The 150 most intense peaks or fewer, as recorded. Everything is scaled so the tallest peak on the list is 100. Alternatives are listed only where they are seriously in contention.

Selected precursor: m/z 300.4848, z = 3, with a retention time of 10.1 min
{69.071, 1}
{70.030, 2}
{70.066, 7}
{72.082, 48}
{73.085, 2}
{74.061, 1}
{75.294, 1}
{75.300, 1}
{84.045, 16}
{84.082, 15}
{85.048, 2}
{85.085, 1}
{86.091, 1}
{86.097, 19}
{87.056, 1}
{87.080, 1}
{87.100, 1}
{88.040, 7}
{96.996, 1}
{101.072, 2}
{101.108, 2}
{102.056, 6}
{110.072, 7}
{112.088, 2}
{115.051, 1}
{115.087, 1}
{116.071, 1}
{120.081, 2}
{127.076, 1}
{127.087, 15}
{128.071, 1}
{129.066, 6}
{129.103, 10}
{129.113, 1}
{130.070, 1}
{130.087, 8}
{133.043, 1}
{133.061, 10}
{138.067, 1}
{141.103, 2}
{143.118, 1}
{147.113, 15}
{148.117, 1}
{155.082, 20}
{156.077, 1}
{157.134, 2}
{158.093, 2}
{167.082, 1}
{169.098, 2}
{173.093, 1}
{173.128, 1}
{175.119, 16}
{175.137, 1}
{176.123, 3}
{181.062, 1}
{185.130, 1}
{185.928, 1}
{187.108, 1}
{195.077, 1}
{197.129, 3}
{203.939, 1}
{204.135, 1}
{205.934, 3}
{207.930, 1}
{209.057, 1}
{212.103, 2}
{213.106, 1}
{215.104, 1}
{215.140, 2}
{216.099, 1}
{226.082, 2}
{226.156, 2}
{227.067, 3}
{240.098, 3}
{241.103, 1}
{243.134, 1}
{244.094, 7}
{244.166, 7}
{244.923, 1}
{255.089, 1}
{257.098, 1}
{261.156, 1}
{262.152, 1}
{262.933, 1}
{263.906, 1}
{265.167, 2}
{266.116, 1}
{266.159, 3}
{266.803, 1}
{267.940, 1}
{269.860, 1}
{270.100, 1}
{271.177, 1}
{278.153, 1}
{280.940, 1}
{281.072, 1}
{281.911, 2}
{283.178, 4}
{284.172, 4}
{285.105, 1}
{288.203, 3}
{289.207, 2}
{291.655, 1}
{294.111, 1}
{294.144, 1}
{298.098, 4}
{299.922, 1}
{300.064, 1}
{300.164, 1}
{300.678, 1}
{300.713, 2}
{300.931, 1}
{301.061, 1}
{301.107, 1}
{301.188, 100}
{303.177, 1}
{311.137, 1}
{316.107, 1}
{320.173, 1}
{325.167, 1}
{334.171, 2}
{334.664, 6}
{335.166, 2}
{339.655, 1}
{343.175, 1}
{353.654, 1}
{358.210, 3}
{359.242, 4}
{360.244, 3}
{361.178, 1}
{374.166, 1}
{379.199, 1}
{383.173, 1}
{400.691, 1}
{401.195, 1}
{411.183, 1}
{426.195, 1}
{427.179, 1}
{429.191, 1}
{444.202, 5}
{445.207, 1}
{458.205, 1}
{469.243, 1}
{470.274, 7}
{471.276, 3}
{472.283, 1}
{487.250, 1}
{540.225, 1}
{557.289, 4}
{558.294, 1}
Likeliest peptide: VDQIC[+57.0215]HK
Estimated confidence: firm
Other candidates: none
Formula: C37H62N12O12S; Monoisotopic mass: 898.4331 Da; Precursor error: -0.6 ppm; Intensity explained: 36%; Protein match: SUMO-activating enzyme subunit 1 (SAE1, Q9UBE0); Location: 142-148; Observed mass: 898.433 Da; Order not fixed by the main ion series: none
Fragment annotation:
72.082	imm. V
86.097	imm. L/I
84.045	imm. Q-17
147.113	y1
84.082	imm. K-17
129.103	y1-18
130.087	y1-17
88.040	imm. D
110.072	imm. H
334.664	y5-17^2
444.202	y3
284.172	y2
557.289	y4
335.166	y5-17^2 iso1
73.085	imm. V iso1
101.108	imm. K
85.048	imm. Q-17 iso1
101.072	imm. Q
187.108	a2
558.294	y4 iso1
87.100	imm. L/I iso1
133.043	imm. C(cam)
74.061	y1^2
400.691	y6^2
411.183	int(IC[+57.0215]H)
426.195	y3-18
85.085	imm. K-17 iso1
445.207	y3 iso1
401.195	y6^2 iso1
215.104	b2
148.117	y1 iso1
427.179	y3-17
343.175	y5^2

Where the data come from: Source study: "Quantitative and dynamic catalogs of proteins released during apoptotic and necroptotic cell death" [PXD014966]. Taxonomy: Homo sapiens. Conditions of this sample: time: 3 h; method: label-free. The protease used was trypsin. Fragmentation was done with HCD.